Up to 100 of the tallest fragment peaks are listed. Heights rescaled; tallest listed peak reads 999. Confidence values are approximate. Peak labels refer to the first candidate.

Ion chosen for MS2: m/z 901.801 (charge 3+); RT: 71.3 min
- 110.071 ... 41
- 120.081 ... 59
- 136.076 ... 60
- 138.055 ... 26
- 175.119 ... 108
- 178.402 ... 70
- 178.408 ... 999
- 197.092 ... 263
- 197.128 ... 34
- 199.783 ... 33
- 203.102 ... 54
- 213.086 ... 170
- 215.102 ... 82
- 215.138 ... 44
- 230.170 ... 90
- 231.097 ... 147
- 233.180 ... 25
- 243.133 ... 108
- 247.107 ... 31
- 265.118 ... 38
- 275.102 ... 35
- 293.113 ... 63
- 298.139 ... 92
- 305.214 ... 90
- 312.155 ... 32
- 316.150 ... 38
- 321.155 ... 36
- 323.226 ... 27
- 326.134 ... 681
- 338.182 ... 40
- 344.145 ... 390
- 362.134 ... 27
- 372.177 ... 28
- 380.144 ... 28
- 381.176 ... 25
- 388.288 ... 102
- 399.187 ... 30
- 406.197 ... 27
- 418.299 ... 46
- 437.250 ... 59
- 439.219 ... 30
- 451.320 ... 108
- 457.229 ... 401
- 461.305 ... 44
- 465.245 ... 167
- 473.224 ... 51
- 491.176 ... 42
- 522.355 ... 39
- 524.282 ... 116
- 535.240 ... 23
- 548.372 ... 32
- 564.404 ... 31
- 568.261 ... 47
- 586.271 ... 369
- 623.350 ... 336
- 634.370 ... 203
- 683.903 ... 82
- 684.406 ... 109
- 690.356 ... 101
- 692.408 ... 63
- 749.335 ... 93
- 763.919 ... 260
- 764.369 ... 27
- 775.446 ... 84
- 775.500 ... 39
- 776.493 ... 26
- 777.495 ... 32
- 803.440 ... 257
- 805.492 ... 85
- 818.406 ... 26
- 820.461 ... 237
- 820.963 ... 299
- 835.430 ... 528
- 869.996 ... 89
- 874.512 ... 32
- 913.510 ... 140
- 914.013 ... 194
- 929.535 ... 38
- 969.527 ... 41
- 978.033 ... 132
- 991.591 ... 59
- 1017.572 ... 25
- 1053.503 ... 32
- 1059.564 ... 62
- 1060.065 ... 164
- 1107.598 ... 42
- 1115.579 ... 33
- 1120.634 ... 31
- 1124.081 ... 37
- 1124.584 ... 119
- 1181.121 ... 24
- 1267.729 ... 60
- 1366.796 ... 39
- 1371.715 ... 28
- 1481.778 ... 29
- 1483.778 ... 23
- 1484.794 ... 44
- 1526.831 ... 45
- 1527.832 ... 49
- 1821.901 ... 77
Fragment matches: 175.12: y1 +R | 338.18: y2 +Y | 437.25: y3 +V | 524.28: y4 +S | 623.35: y5 +V | 835.43: y7 +PD | 1267.73: y8 +K[TMTpro] | 634.37: y8(2+) | 1366.80: y9 +V | 683.90: y9(2+) | 1526.83: y10 +C[Carbamidomethyl] | 763.92: y10(2+) | 820.46: y11(2+) +L | 870.00: y12(2+) +V | 913.51: y13(2+) +S | 978.03: y14(2+) +E | 1059.56: y15(2+) +Y | 1124.08: y16(2+) +E | 215.10: b2 +[Acetyl]-AT | 344.15: b3 +E | 457.23: b4 +L | 586.27: b5 +E | 749.34: b6 +Y | 321.16: y2-NH3 | 818.41: y7-NH3 | 969.53: y14-NH3(2+) | 1115.58: y16-NH3(2+) | 197.09: b2-H2O | 326.13: b3-H2O | 439.22: b4-H2O | 568.26: b5-H2O | 316.15: a3 | 203.10: int. TE-CO | 213.09: int. PD | 215.14: int. EL-CO | 231.10: int. TE | 243.13: int. EL | 265.12: int. EY-CO | 275.10: int. EY-H2O | 293.11: int. EY | 312.16: int. PDV | 362.13: int. YES-H2O | 372.18: int. ELE | 380.14: int. YES | 399.19: int. PDVS | 406.20: int. LEY | 473.22: int. TELE | 535.24: int. ELEY | 692.41: int. C[Carbamidomethyl]VK[TMTpro] | 805.49: int. LC[Carbamidomethyl]VK[TMTpro] | 136.08: imm(Y) | 305.21: cleaved tag | 684.41: y9(2+) 13C | 820.96: y11(2+) 13C | 914.01: y13(2+) 13C | 1527.83: y10 13C
Suggested sequence: [Acetyl]-ATELEYESVLC[Carbamidomethyl]VK[TMTpro]PDVSVYR (confidence 99%)
Modifications: acetylation on the N-terminus, carbamidomethylation on C11 and a TMTpro tag on K13
Elemental formula: C114[13C]7H192N26[15N]2O39S
Calculated mass: 2702.3798 Da
Matched intensity: 67%
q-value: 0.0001
Protein match: Adaptin ear-binding coat-associated protein 1 (NECAP1, Q8NC96)
Protein positions: 2-21
Observed mass: 2702.381 Da

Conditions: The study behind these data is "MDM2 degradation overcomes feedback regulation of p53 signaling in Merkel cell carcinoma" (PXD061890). Sampled organism(s): Homo sapiens. Cells lysed in 8 M urea/EPPS, reduced (TCEP), alkylated (iodoacetamide), methanol-chloroform precipitated, trypsin digested, TMT labelled and fractionated; analysed on Orbitrap Fusion Lumos. The sample was digested using trypsin. Recorded with HCD fragmentation (instrument: Orbitrap Fusion Lumos).